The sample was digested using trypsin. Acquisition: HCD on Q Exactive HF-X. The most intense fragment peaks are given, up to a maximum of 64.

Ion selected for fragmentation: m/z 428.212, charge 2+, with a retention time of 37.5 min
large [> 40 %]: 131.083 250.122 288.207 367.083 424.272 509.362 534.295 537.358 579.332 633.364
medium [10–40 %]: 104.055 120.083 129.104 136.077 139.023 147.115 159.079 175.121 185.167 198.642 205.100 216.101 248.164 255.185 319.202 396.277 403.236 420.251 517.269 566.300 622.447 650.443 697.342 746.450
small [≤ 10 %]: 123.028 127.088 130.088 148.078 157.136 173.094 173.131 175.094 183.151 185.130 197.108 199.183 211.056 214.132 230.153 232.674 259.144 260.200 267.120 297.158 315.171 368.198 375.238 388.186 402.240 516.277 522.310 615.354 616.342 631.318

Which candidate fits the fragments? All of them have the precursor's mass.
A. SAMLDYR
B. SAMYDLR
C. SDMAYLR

B fits best.

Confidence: 99%
Assigned peaks:
immonium M	104.06
a2+	131.08
immonium Y	136.08
b2+	159.08
y1+	175.12
y2+	288.21
y3+	403.24
y4+	566.30
y5+	697.34
Probable co-eluting peptide: GRPIIIVNTATK (3+), giving y1+ 147.12, b2+ 214.13, y2+ 248.16, y3+ 319.20, y4+ 420.25, b4+ 424.27, y5+ 534.30, b5+ 537.36, y6+ 633.36, b6+ 650.44, y7+ 746.45